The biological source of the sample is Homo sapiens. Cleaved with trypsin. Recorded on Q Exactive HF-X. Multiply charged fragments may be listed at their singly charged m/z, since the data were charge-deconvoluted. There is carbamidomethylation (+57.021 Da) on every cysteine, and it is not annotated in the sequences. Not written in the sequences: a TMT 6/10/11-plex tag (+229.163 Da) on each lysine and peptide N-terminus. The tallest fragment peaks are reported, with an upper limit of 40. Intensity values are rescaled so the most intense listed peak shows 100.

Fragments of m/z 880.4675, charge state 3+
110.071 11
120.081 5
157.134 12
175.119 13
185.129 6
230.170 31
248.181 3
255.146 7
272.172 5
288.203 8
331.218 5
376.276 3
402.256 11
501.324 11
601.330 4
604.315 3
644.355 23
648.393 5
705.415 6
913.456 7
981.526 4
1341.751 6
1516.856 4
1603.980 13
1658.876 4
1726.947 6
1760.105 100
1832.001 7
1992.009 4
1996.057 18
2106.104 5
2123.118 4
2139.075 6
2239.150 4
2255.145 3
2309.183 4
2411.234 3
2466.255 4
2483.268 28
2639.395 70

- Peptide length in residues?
  21 residues in total.

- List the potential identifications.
  TAVFGFETSEAKGPDGMALPR
Match confidence: 0.99
Competing matches: none

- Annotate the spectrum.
  175.119 [y(1)+], 272.172 [y(2)+], 644.355 [y(6)+], 913.456 [y(9)+], 1341.751 [y(11)+], 1658.876 [y(14)+], 1992.009 [y(17)+], 2139.075 [y(18)+], 2309.183 [y(20)+], 331.218 [b(1)+], 402.256 [b(2)+], 501.324 [b(3)+], 648.393 [b(4)+], 705.415 [b(5)+], 981.526 [b(7)+], 1726.947 [b(12)+], 1996.057 [b(15)+], 2255.145 [b(18)+], 255.146 [y(2)-NH3+], 2639.395 [precursor+], 120.081 [imm(F)], 230.170 [whole tag]

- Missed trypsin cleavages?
  Total missed: 1 (after K12).

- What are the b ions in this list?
  b1, b2, b3, b4, b5, b7, b12, b15 and b18.

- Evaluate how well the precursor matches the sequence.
  Since the calculated m/z is 880.4683, the error works out to -0.9 ppm.